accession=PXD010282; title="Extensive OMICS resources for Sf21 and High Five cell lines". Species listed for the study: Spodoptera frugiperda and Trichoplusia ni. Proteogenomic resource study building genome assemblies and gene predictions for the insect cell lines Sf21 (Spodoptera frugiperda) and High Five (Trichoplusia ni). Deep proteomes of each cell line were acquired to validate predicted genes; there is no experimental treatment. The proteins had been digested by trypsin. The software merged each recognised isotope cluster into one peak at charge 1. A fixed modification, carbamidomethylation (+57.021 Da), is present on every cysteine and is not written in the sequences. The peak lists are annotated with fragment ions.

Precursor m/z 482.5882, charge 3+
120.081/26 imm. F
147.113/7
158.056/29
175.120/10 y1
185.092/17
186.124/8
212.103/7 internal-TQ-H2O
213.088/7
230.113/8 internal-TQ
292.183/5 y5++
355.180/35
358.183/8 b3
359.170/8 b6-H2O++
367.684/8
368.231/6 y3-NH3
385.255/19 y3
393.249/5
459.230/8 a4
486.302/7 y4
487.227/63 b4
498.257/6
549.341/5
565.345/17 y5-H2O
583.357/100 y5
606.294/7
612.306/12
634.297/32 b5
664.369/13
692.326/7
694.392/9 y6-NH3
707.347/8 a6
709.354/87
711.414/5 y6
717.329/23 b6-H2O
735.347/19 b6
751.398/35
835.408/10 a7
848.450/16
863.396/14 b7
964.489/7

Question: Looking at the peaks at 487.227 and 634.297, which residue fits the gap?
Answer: The spacing comes out at 147.070. That corresponds to phenylalanine (F), residue mass 147.068.

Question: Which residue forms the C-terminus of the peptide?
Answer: R (arginine).

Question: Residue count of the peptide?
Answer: A total of 12 residues.

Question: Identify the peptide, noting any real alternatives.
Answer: RSNEFTQPTPIR - confident, 99%

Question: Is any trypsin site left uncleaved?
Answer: 1, C-terminal to R1.

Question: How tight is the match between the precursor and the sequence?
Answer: We calculate m/z 482.5880, so the error is +0.3 ppm.